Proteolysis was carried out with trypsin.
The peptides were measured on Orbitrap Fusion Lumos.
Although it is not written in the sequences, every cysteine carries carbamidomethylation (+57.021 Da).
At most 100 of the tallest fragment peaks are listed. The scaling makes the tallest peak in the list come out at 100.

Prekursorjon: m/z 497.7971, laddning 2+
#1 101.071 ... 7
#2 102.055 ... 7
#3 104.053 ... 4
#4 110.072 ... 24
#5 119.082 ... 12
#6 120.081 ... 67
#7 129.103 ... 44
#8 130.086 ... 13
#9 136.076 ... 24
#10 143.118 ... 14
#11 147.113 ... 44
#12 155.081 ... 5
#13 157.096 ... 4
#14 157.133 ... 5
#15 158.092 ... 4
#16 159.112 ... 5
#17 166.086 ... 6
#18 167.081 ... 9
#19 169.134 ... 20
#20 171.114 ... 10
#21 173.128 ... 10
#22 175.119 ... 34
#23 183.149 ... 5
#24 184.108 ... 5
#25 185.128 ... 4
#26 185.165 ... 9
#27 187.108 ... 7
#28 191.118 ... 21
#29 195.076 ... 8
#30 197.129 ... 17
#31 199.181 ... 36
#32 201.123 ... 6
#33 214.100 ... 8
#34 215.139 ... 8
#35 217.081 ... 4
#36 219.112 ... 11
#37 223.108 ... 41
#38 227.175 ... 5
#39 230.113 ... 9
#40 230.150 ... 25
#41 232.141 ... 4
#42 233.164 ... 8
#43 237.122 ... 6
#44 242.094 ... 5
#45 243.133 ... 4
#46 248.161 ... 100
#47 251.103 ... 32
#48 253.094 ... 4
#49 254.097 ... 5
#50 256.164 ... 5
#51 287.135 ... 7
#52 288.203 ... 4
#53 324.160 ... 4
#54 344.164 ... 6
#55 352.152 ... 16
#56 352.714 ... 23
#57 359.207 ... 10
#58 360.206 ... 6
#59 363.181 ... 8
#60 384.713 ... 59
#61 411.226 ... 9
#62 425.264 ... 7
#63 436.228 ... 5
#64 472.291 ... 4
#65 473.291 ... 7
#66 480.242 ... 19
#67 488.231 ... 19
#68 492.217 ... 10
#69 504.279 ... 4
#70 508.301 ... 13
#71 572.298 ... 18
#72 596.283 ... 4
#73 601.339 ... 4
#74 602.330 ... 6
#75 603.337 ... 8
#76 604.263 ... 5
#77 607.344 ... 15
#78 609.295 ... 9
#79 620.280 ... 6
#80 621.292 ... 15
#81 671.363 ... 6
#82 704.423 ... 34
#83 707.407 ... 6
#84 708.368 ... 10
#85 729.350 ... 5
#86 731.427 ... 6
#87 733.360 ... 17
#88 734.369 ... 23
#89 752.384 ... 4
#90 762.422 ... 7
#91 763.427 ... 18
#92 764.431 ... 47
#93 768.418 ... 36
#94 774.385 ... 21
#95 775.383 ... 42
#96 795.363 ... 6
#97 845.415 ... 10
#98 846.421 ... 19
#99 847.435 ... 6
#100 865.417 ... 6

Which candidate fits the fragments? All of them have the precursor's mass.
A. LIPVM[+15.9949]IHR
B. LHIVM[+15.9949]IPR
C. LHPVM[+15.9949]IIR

(A)
b and y ions with a match: 7 for A, 1 for B and 2 for C.

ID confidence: firm, 99%
Fragment matches: 175.12: y1; 425.26: y3; 572.30: y4; 671.36: y5; 768.42: y6; 384.71: y6++; 227.18: b2; 158.09: y1-NH3; 508.30: y4-CH4SO; 704.42: y6-CH4SO; 352.71: y6-CH4SO++; 199.18: a2; 104.05: imm(M); 110.07: imm(H)